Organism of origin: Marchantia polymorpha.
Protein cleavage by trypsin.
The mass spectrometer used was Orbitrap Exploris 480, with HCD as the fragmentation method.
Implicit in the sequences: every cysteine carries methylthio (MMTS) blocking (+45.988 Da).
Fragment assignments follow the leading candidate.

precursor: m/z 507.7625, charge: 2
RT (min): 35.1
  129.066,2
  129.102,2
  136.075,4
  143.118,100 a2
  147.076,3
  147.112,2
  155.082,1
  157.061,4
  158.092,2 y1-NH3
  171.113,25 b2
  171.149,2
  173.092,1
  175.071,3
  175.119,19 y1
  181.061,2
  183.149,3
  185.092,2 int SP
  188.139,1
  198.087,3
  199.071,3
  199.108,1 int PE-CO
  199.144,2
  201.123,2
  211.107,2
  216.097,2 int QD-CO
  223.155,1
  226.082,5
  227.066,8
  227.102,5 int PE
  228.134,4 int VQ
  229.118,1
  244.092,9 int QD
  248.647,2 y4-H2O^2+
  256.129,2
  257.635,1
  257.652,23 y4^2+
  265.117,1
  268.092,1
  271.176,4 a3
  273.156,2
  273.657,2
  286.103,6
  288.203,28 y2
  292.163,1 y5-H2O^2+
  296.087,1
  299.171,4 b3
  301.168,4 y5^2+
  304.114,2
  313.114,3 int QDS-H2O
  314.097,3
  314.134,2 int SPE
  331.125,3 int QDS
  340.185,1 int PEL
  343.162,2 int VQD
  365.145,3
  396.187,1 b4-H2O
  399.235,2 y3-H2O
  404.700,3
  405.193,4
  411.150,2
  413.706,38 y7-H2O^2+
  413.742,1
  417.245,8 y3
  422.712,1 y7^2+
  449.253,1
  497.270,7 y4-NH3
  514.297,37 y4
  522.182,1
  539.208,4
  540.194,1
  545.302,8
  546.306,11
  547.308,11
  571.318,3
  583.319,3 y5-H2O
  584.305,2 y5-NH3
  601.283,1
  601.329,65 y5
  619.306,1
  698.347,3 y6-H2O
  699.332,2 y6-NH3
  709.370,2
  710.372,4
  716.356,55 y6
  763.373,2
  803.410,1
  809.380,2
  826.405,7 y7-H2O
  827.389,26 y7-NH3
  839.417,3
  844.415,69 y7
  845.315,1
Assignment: AVQDSPELR (99%)
Monoisotopic mass: 1013.5142 Da
Share of listed intensity explained: 79%
Bonds covered: 7 of 8
Protein match: oligopeptidase A (AXG93_4079s1310, A0A176VT97)
Protein positions: 199-207
Precursor neutral mass: 1013.510 Da
Residues whose order the peaks leave open: A1-V2